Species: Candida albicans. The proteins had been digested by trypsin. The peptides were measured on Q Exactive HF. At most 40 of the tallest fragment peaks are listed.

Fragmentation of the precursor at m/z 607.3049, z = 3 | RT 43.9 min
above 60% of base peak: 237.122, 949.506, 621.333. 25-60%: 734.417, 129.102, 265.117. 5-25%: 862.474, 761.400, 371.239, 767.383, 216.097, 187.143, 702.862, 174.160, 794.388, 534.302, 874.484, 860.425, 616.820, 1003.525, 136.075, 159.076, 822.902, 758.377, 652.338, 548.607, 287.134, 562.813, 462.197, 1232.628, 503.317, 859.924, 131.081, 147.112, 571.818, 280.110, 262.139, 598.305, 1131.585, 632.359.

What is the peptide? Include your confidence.
1) TGQETATQEIEELKDK, probability 0.99

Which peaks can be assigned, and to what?
- y(1)-18, 129.102
- a(2), 131.081
- y(1), 147.112
- b(2), 159.076
- y(2), 262.139
- b(3), 287.134
- y(4), 503.317
- y(10)^2, 616.820
- y(5), 632.359
- y(11)^2, 652.338
- y(12)^2, 702.862
- y(13)-18^2, 758.377
- y(6), 761.400
- y(13)^2, 767.383
- y(14)-17^2, 822.902
- y(15)^2, 859.924
- y(15)^2 M+1, 860.425
- y(7), 874.484
- y(8), 1003.525
- y(9), 1131.585
- y(10), 1232.628

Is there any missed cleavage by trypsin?
1 missed: after K14.